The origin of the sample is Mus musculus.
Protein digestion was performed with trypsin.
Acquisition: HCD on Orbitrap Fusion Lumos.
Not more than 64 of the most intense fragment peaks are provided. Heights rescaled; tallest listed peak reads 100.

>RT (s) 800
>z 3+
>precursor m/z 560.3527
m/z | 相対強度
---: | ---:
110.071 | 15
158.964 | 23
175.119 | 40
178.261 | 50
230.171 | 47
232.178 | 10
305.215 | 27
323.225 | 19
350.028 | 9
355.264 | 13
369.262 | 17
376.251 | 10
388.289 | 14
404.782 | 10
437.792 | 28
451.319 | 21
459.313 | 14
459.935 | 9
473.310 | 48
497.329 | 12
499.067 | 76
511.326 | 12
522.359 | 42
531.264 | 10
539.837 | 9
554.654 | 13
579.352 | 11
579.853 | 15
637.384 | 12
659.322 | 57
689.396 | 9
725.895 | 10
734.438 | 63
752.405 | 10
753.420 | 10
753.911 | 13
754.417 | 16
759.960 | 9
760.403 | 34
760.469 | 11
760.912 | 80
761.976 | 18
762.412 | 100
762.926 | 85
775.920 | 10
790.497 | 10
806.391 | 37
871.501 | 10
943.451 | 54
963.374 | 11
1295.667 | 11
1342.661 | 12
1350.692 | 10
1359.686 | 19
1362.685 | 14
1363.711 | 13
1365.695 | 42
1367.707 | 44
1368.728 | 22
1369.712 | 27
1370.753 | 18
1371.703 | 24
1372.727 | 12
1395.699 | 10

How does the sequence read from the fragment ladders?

The precursor, m/z 560.3527 with charge state 3+, has neutral mass 1678.036 Da.

y series, read from the C-terminus, beginning at water plus a proton (19.018):
y1 451.319: +432.301 = K(+304.21)
y2 522.359: +71.040 = A
y3 637.384: +115.025 = D
y4 734.438: +97.054 = P
y5 871.501: +137.063 = H
Last y -> MH+ (whole peptide): 807.54 = possibly A + K(+304.21), after taking off the terminal +304.21

The steps fix <807.54>HPDAK[TMTpro], where a mass stands for residues that they leave open.

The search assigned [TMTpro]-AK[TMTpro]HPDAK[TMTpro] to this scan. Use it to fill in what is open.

Gap 807.54 -> [TMTpro]-AK[TMTpro] (807.546)
Total: 1678.035 Da calculated, 1678.036 Da from the precursor.

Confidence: 99%
Ions assigned:
  734.438 y4
  473.310 b3^2
  522.359 y2
  305.215 tag ion
  451.319 y1
  110.071 Imm-H
  637.384 y3
  579.352 b5^2
  871.501 y5
  404.782 b2^2
  376.251 b1
Another precursor seems to contribute: [TMTpro]-K[TMTpro]HFGAGGNQR [z=3] - y1 175.119, y5 531.264, y7 659.322, y8 806.391, y9 943.451